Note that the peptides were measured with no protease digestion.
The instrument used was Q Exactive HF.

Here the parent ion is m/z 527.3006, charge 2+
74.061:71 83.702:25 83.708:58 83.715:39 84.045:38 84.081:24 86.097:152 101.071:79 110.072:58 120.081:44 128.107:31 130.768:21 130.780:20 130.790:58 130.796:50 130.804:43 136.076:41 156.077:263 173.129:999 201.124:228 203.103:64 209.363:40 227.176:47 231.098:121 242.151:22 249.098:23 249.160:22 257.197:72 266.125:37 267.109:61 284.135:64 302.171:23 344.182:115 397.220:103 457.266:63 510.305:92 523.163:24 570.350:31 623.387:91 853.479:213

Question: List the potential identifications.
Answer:
1. TVTELILQH (very high, 99%)

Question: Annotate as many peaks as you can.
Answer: 173.129 = a2+, 156.077 = y1+, 201.124 = b2+, 853.479 = y7+, 86.097 = Imm-L/I, 231.098 = TE internal, 344.182 = TEL internal, 397.220 = y3+, 510.305 = y4+, 623.387 = y5+, 101.071 = Imm-Q, 74.061 = a1+, 203.103 = TE-CO internal, 284.135 = y2+, 457.266 = TELI internal, 267.109 = y2-NH3+, 110.072 = Imm-H, 227.176 = LI internal, 84.045 = Imm-E-H2O, 266.125 = y2-H2O+, 302.171 = b3+, 242.151 = LQ internal